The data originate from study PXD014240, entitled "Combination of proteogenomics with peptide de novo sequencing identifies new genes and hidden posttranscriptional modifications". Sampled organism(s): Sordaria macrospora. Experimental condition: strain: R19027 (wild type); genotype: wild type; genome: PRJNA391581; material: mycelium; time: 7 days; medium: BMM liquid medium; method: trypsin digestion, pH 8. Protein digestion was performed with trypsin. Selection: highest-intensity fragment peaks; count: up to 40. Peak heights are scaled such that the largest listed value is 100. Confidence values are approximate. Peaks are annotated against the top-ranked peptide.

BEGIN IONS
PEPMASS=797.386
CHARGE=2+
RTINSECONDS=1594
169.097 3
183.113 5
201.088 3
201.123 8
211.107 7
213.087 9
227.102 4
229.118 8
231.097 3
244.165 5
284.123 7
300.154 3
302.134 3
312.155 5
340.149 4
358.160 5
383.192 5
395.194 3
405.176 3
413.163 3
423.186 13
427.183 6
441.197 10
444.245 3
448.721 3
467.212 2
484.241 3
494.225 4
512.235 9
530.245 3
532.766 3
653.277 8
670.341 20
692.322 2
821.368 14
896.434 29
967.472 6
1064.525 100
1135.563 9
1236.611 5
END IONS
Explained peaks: [(244.165, "y2+"), (444.245, "y4+"), (670.341, "y6+"), (896.434, "y8+"), (448.721, "y8++"), (967.472, "y9+"), (484.241, "y9++"), (1064.525, "y10+"), (532.766, "y10++"), (1135.563, "y11+"), (1236.611, "y12+"), (229.118, "b2+"), (358.160, "b3+"), (530.245, "b5+"), (211.107, "b2-H2O+"), (340.149, "b3-H2O+"), (441.197, "b4-H2O+"), (512.235, "b5-H2O+"), (201.123, "a2+"), (169.097, "internal-AP"), (201.088, "internal-EA"), (213.087, "internal-ET-H2O"), (227.102, "internal-PE"), (231.097, "internal-ET"), (284.123, "internal-ETA-H2O"), (302.134, "internal-ETA"), (395.194, "internal-PAPE"), (427.183, "internal-EPEA"), (653.277, "internal-PEPEAE")]
Top hit: EVETAPAPEPEAEPK (secure)
Formula: C69H108N16O27 | Monoisotopic mass: 1592.7570 Da | Matched intensity: 83% | Precursor neutral mass: 1592.757 Da | Cleavage: one end was not made by the enzyme | Order taken from the database: E1-V2, P8-E9, P10-E11, A12-E13, P14-K15